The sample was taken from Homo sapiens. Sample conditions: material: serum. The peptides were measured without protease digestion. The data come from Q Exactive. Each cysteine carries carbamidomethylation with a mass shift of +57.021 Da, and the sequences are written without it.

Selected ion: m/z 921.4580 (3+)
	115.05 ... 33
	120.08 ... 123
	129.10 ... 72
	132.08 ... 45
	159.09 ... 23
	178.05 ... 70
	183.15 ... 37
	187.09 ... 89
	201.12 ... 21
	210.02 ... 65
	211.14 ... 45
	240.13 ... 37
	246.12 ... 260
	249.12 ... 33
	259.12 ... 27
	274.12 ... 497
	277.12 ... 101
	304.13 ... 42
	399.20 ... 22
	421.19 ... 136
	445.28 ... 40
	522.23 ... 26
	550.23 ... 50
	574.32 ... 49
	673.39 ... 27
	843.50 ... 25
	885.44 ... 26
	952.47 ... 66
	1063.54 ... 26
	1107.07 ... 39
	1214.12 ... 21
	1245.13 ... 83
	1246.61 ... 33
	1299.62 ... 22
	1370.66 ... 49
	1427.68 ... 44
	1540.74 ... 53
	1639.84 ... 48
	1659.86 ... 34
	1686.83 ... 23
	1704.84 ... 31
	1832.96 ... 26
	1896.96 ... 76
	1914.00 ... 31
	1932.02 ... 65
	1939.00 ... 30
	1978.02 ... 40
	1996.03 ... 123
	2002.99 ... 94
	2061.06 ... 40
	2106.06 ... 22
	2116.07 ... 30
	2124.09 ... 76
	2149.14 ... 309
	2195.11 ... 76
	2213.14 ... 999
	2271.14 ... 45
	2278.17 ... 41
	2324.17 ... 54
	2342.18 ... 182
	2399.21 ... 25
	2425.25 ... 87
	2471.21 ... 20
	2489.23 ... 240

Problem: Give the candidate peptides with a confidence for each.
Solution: SWFEPLVEDM(ox)QRQWAGLVEKVQA - secure, 98%

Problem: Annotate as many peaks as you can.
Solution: 2213.14 y19, 274.12 b2, 2149.14 y19-64, 246.12 a2, 2489.23 y21, 2342.18 y20, 421.19 b3, 120.08 imm(F), 277.12 internal FE, 2002.99 y17, 2425.25 y21-64, 1245.13 y21^2+, 2195.11 y19-18, 952.47 y16^2+, 2324.17 y20-18, 550.23 b4, 574.32 y5, 211.14 internal PL, 2278.17 y20-64, 445.28 y4, 1107.07 y19^2+, 183.15 internal PL-28, 1659.86 y14, 249.12 internal FE-28, 2116.07 y18, 1939.00 y17-64, 673.39 y6, 522.23 a4, 843.50 y8, 159.09 imm(W), 2471.21 y21-18

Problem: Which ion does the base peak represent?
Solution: For m/z 2213.14, the assignment is y19: the last 19 residues (PLVEDMQRQWAGLVEKVQA), charge 1+.

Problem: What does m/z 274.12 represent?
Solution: The peak at m/z 274.12 is assigned to b2, which represents the first 2 residues (SW), charge 1+.